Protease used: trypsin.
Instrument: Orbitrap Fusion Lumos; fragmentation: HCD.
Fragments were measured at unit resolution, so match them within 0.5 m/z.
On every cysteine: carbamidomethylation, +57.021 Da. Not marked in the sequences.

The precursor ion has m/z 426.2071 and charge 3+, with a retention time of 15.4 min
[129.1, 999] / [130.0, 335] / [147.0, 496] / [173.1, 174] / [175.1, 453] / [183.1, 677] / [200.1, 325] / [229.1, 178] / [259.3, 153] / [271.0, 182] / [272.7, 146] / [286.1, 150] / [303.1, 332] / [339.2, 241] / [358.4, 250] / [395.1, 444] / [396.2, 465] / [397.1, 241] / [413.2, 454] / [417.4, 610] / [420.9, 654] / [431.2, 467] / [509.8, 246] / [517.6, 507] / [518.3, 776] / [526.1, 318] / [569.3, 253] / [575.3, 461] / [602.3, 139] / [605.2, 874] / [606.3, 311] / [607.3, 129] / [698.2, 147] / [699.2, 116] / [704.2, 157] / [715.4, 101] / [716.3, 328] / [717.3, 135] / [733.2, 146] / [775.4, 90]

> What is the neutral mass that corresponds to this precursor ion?
1275.599 Da, the result of (m/z minus 1.00728) times 3.

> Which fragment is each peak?
175.1 [y1] | 431.2 [y3] | 518.3 [y4] | 605.2 [y5] | 733.2 [y6] | 413.2 [b4] | 272.7 [b5++] | 286.1 [y2-NH3] | 715.4 [y6-H2O] | 358.4 [y6-H2O++] | 339.2 [b3-NH3] | 396.2 [b4-NH3] | 200.1 [a2] | 303.1 [y2 or y5++] | 606.3 [y5 13C]

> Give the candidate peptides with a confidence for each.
{"QVQGMQSSQQR": 0.99}

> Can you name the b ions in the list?
b4 and b5.

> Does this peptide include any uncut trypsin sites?
Missed cleavages: none.